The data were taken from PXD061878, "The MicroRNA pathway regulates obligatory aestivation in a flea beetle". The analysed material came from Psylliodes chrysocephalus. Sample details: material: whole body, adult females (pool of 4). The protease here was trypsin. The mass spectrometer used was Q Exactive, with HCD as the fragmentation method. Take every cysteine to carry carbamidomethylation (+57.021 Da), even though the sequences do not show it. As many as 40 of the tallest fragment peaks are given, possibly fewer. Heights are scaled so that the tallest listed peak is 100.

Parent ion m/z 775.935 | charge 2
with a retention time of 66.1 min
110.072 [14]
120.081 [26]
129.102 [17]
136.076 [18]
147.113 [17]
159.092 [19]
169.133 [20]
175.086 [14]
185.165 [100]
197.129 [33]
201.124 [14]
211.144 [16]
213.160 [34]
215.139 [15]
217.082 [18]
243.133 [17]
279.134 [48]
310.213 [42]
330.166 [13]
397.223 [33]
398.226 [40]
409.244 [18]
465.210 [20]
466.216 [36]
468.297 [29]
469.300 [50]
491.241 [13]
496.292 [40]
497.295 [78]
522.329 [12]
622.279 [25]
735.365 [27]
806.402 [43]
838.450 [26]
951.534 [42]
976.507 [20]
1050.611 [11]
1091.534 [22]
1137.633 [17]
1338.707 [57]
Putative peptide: VLGGSSVLNAMLYVK, 0.99
Mods: none | Formula: C70H119N17O20S | Theoretical neutral mass: 1549.8538 Da | Backbone bonds with an ion: 8 of 14
Matched peaks:
147.113 y1
409.244 y3
522.329 y4
838.450 y7
951.534 y8
1050.611 y9
1137.633 y10
1338.707 y13
213.160 b2
129.102 y1-H2O
185.165 a2
136.076 imm(Y)